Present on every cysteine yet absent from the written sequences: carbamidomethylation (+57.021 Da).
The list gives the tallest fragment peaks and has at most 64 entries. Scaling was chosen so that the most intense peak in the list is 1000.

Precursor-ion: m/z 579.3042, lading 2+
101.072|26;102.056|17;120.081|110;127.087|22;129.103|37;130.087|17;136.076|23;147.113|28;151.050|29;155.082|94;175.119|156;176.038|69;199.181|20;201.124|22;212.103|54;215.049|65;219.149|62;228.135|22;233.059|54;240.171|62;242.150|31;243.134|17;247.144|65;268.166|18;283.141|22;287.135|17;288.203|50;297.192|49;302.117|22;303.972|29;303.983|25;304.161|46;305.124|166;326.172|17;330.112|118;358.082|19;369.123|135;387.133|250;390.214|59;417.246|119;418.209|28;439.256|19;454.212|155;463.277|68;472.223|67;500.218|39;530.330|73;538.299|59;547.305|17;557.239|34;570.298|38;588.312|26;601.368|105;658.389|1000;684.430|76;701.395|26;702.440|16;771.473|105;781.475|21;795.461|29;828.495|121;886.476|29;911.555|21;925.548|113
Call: [+27.9949]-M[+15.9949]GPGIGAILER (90%)
Mods: formylation on the N-terminus and oxidation on M1; Chemical formula: C49H84N14O16S; Precursor error: +2.4 ppm; Explained intensity: 68%; Protein: Myelin expression factor 2 (Myef2, Q8C854); Taxon: Mus musculus; Precursor neutral mass: 1156.594 Da; Order not fixed by the main ion series: none
Peak annotations:
101.072|26 [?];102.056|17 [immonium E];120.081|110 [?];127.087|22 [int(GP-CO)];129.103|37 [?];130.087|17 [?];136.076|23 [?];147.113|28 [?];151.050|29 [?];155.082|94 [int(GP)];175.119|156 [y_1+];176.038|69 [b_1+];199.181|20 [?];201.124|22 [?];212.103|54 [int(GPG)];215.049|65 [b_2-H2O+];219.149|62 [?];228.135|22 [int(GIG)];233.059|54 [b_2+];240.171|62 [?];242.150|31 [int(IGA)];243.134|17 [int(LE)];247.144|65 [?];268.166|18 [int(PGI)];283.141|22 [?];287.135|17 [y_2-NH3+];288.203|50 [?];297.192|49 [?];302.117|22 [a_3+];303.972|29 [?];303.983|25 [?];304.161|46 [y_2+];305.124|166 [?];326.172|17 [?];330.112|118 [b_3+];358.082|19 [?];369.123|135 [b_4-H2O+];387.133|250 [b_4+];390.214|59 [?];417.246|119 [y_3+];418.209|28 [?];439.256|19 [?];454.212|155 [?];463.277|68 [y_9++];472.223|67 [a_5+];500.218|39 [b_5+];530.330|73 [y_4+];538.299|59 [?];547.305|17 [precursor-CH4SO++];557.239|34 [b_6+];570.298|38 [precursor-H2O++];588.312|26 [?];601.368|105 [y_5+];658.389|1000 [y_6+];684.430|76 [?];701.395|26 [?];702.440|16 [?];771.473|105 [y_7+];781.475|21 [?];795.461|29 [?];828.495|121 [y_8+];886.476|29 [?];911.555|21 [?];925.548|113 [y_9+]

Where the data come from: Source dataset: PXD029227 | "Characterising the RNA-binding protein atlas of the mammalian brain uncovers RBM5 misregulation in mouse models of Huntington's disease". The biological source of the sample is Mus musculus. Recorded for this sample: material: brain hemisphere dissociated cells; genotype: wild type (R6/2 littermate); treatment: UV cross-linked (254 nm); extract: oligo(dT) pull-down of RNA-bound peptides; method: Q Exactive HF, C18 nanoLC, DDA. The protease here was trypsin. Which fragmentation method? HCD.